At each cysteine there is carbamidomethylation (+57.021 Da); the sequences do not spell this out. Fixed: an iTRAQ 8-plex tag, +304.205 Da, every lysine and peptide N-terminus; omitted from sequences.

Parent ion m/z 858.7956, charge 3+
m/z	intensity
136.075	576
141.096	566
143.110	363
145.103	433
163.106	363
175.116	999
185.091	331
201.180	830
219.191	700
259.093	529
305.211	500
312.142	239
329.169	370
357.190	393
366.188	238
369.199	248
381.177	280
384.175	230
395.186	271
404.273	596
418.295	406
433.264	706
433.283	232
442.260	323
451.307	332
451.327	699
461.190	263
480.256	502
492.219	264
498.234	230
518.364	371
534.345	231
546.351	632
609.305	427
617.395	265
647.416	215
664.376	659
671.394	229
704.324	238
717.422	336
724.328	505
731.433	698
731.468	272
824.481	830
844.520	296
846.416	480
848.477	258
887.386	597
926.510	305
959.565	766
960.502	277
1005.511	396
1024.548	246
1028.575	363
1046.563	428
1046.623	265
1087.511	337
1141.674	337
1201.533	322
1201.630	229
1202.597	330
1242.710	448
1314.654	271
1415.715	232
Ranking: {"QLAGGLDSLTLNSLYDEAAYR": 0.99}
Theoretical neutral mass: 2573.3280 Da
Precursor error: +14.3 ppm
Bonds covered: 15 of 20
Protein match: ENTH domain-containing protein (Ahy_B03g061920, A0A444ZSD6)
Residues: 448-468
Protein's organism: Arachis hypogaea
Explained peaks: imm. Y at 136.075 | y1 at 175.116 | tag ion at 305.211 | b1 at 433.264 | y4 at 480.256 | y8-NH3++ at 492.219 | a2 at 518.364 | b2 at 546.351 | y5 at 609.305 | b3 at 617.395 | y6 at 724.328 | b5 at 731.433 | b6 at 844.520 | y7 at 887.386 | b7 at 959.565 | b8-H2O at 1028.575 | b8 at 1046.563 | y9 at 1087.511 | b9-H2O at 1141.674 | y10 at 1201.533 | b10-H2O at 1242.710 | y11 at 1314.654

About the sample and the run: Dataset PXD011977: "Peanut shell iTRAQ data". The sample material stems from Arachis hypogaea. Conditions of this sample: run type: fraction series; material: shell; extract: high-pH reversed-phase peptide fraction; itraq channels: mixed treatment conditions. The sample was digested using trypsin. Instrument used: TripleTOF 5600.